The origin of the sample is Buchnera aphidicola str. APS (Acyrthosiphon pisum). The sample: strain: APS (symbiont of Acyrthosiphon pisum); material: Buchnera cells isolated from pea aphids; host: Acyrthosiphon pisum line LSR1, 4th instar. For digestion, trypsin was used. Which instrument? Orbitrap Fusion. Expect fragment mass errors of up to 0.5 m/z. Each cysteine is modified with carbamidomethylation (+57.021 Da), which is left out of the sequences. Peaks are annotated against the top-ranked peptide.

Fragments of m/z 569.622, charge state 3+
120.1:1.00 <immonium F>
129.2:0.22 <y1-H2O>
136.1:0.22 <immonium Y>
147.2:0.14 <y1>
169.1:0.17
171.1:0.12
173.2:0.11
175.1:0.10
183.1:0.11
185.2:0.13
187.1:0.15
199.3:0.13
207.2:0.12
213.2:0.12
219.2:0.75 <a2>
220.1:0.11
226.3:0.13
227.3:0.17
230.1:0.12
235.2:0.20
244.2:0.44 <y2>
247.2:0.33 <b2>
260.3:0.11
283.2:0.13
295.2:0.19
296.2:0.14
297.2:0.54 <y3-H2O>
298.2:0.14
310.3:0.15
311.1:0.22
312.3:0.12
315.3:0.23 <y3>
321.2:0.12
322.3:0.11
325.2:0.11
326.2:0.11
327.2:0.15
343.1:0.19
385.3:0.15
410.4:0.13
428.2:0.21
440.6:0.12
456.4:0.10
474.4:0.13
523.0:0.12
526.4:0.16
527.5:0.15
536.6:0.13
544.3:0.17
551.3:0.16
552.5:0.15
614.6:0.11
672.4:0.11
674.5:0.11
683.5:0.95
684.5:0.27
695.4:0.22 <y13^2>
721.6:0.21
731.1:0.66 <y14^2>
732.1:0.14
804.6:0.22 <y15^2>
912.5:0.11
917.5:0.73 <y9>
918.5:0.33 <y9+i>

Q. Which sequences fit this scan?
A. VFAYATHPVFSGDAPK, 99%